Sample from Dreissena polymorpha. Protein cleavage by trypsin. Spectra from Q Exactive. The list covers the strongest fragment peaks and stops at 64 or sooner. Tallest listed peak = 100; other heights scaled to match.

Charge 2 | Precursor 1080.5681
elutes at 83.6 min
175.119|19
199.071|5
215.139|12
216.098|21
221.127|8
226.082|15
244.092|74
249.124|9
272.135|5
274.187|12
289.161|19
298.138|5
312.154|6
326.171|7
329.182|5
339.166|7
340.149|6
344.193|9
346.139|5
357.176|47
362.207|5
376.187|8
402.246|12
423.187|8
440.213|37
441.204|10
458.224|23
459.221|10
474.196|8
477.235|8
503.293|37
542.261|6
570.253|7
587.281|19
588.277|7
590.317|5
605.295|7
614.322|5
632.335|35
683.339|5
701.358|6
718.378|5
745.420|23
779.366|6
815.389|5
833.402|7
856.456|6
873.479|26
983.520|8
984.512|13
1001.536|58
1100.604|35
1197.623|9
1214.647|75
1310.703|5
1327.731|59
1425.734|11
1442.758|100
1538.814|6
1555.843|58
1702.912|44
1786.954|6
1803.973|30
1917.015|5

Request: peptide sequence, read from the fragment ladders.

The precursor m/z of 1080.5681 at charge 2+ translates to a neutral mass of 2159.122 Da.

The y ladder begins at 19.018 (water plus a proton) and is read from the C-terminus:
y1 175.119: +156.101 = R
y2 289.161: +114.042 = N
y3 402.246: +113.085 = L/I
y4 503.293: +101.047 = T
y5 632.335: +129.042 = E
y6 745.420: +113.085 = L/I
y7 873.479: +128.059 = Q
y8 1001.536: +128.057 = Q
y9 1100.604: +99.068 = V
y10 1214.647: +114.043 = N
y11 1327.731: +113.084 = L/I
y12 1442.758: +115.027 = D
y13 1555.843: +113.085 = L/I
y14 1702.912: +147.069 = F
y15 1803.973: +101.061 = T
Gap between the last y ion and the whole peptide (MH+): 356.16 = residues left unassigned

b series (read from the N-terminus; start 1.007, a proton):
b2 244.092: +243.085 = a gap that fits D + Q, or E + N, or G + W (order open)
b3 357.176: +113.084 = L/I
b4 458.224: +101.048 = T
b5 605.295: +147.071 = F
b6 718.378: +113.083 = L/I
b7 833.402: +115.024 = D

That gives <gap 243.085>LTFLDLNVQQLETLNR; these steps do not settle the rest. Any L could be I.

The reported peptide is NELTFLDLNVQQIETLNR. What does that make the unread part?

243.085 Da is NE, whose residues add up to 243.086.
Its calculated mass is 2159.122 Da, and the precursor gives 2159.122.

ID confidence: 99%
Fragment ions:
175.119  y1
289.161  y2
402.246  y3
503.293  y4
632.335  y5
745.420  y6
873.479  y7
1001.536  y8
1100.604  y9
1214.647  y10
1327.731  y11
1442.758  y12
1555.843  y13
1702.912  y14
1803.973  y15
244.092  b2
357.176  b3
458.224  b4
605.295  b5
718.378  b6
833.402  b7
272.135  y2-17
614.322  y5-18
856.456  y7-17
983.520  y8-18
984.512  y8-17
1197.623  y10-17
1310.703  y11-17
1425.734  y12-17
1538.814  y13-17
226.082  b2-18
339.166  b3-18
340.149  b3-17
440.213  b4-18
587.281  b5-18
815.389  b7-18
216.098  a2
329.182  a3
215.139  int. LT
221.127  int. TF-28
249.124  int. TF
362.207  int. LTF
376.187  int. FLD
477.235  int. TFLD